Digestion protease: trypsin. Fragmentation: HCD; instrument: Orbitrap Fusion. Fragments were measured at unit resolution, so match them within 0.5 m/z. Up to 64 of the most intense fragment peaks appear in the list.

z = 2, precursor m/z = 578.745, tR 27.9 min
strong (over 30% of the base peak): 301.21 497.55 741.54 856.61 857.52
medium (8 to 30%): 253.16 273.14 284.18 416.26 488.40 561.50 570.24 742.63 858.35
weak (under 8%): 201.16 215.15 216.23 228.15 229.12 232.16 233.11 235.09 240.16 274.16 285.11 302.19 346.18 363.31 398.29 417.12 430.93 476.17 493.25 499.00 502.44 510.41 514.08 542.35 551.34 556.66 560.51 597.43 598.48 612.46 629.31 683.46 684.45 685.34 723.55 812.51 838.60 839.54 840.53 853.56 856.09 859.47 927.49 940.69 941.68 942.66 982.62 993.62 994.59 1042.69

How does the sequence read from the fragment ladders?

Precursor m/z 578.745, charge 2+, neutral mass 1155.475 Da.

The y series is read from the C-terminus and starts from water plus a proton (19.018):
y2 232.16: +213.14 = tentatively G + R, or N + V, order unknown
y3 363.31: +131.15 = M
y4 510.41: +147.10 = F
y5 597.43: +87.02 = S
y6 684.45: +87.02 = S
y7 741.54: +57.09 = G
y8 856.61: +115.07 = D
y9 993.62: +137.01 = H
Subtract the last y ion from the whole peptide (MH+): 162.86 = Y

b series, read from the N-terminus, starting from a proton (1.007):
b2 301.21: +300.20 = tentatively H + Y, or N + W, order unknown
b3 416.26: +115.05 = D

From these steps alone: YHDGSSFM<213.14>.

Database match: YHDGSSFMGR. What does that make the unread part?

213.14 = GR (calculated 213.123)
Total: 1155.477 Da calculated, 1155.475 Da from the precursor.

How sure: confident, 99%
Peak identities:
y2	232.16
a2	273.14
b2	301.21
y3	363.31
b3-H2O	398.29
b3	416.26
b3 iso1	417.12
y9-H2O²⁺	488.40
y9²⁺	497.55
y4	510.41
y5	597.43
y5 iso1	598.48
y6	684.45
y6 iso1	685.34
y7	741.54
y7 iso1	742.63
y8-H2O	838.60
y8	856.61
y8 iso1	857.52
y9	993.62
y9 iso1	994.59